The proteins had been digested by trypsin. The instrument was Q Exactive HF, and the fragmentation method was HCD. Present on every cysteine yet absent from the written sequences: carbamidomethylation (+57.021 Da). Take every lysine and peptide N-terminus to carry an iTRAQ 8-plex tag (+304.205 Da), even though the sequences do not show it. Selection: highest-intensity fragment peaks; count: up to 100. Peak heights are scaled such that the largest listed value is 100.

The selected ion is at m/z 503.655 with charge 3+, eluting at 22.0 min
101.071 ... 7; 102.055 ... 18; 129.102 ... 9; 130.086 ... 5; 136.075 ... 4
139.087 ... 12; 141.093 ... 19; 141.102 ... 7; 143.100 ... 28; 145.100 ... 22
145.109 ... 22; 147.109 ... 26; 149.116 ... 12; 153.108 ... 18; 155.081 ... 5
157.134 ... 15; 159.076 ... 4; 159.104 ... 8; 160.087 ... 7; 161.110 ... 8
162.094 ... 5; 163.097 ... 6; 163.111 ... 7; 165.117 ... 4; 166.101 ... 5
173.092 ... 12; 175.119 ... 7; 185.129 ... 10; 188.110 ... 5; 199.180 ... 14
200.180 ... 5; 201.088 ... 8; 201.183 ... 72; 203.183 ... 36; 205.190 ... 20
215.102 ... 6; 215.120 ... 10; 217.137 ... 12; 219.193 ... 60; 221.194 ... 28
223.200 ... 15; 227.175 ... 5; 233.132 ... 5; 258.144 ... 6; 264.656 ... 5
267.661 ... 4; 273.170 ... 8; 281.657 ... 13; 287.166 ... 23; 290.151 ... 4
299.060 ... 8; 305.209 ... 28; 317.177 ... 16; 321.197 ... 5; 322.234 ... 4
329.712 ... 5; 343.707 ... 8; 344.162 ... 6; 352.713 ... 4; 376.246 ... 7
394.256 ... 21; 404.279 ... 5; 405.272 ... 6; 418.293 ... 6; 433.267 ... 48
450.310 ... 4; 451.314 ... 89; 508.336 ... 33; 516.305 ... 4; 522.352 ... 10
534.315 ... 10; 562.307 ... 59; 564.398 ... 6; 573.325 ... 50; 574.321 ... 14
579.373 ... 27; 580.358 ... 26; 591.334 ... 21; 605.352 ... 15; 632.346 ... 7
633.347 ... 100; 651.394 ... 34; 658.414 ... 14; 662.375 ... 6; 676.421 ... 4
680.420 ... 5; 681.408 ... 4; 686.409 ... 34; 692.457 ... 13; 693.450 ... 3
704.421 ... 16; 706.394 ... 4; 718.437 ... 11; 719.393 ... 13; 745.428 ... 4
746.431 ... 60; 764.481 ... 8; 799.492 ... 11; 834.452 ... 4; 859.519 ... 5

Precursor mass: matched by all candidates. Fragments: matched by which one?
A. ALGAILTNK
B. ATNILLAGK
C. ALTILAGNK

B

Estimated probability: 0.99
Peak labels:
mz,ion
305.209,whole tag
376.246,b1+
451.314,y1+
508.336,y2+
573.325,b3-H2O+
579.373,y3+
591.334,b3+
676.421,a4+
686.409,b4-H2O+
692.457,y4+
704.421,b4+
799.492,b5-H2O+